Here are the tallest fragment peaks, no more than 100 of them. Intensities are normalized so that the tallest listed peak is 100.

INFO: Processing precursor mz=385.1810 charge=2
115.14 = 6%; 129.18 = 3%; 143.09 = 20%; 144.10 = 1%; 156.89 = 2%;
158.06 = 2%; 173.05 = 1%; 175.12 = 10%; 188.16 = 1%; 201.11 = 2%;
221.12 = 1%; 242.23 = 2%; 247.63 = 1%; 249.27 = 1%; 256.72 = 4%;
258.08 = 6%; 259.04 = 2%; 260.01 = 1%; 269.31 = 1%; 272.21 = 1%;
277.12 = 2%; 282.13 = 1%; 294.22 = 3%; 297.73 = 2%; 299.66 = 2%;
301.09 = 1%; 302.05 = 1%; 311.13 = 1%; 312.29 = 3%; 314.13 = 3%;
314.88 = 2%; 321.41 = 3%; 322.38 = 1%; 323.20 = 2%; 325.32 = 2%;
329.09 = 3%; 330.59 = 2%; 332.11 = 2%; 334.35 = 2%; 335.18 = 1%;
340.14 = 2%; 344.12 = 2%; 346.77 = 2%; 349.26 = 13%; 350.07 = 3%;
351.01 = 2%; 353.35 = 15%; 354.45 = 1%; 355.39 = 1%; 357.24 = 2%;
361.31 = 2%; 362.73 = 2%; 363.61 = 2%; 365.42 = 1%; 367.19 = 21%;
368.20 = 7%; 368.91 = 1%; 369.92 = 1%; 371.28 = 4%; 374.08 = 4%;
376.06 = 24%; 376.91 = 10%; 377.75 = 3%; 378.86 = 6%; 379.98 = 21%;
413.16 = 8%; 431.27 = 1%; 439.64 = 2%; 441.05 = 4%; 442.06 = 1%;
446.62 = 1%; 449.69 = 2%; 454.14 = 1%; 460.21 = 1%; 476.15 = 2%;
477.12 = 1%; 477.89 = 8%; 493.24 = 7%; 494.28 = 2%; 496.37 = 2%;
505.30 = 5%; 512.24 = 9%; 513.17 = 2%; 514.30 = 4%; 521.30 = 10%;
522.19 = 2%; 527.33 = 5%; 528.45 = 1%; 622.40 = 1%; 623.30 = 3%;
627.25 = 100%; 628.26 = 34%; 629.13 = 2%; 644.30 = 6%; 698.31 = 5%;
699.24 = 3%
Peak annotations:
ion	m/z
y2	294.22
y4	512.24
y5	627.25
y6	698.31
b2	143.09
b3	258.08
b4	329.09
b6	623.30
y1-18	129.18
y2-17	277.12
a2	115.14
p-18^2	376.06
y4 iso1	513.17
y5 iso1	628.26
y6 iso1	699.24
Top candidate: AADAM[+15.9949]FK (prob. 99%)
Elemental formula: C33H52N8O11S; Theoretical neutral mass: 768.3476 Da; Cleavages seen: 6 of 6; Observed mass: 768.347 Da; Stretches of unproven order: none

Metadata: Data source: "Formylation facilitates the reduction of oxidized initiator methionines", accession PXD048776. Derived from Escherichia coli. Sample details: method: C18 nanoLC, Orbitrap Fusion Lumos, positive mode, DDA CID. Proteins were digested with trypsin. Fragmentation by CID. Fragment tolerance: 0.5 m/z.